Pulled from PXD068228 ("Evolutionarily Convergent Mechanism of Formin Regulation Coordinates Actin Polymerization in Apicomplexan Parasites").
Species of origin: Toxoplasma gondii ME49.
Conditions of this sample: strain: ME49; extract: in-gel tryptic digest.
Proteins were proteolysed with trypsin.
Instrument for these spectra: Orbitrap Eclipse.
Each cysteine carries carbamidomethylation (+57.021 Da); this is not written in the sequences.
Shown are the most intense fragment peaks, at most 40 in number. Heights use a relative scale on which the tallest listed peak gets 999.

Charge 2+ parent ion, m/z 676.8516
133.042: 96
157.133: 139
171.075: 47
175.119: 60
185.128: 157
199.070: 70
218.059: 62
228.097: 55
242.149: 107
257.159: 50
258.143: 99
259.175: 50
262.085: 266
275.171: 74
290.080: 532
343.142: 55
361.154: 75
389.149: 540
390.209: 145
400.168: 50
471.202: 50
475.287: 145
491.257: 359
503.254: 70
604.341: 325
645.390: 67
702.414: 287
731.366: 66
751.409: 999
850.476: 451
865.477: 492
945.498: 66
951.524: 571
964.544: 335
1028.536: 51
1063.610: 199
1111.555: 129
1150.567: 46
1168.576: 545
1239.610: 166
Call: CEVVYGGISIQK 90%
Matched intensity: 40%; Protein match: RNA helicase (DDX39, A0A125YNR2); Measured neutral mass: 1351.689 Da; Residues whose order the peaks leave open: C1-E2, G7-I8, S9-I10, Q11-K12
Explained peaks: 133.04: a1, 257.16: y2-H2O, 258.14: y2-NH3, 262.09: a2, 275.17: y2, 290.08: b2, 361.15: a3, 389.15: b3, 475.29: y4, 645.39: y6, 702.41: y7, 865.48: y8, 964.54: y9, 1063.61: y10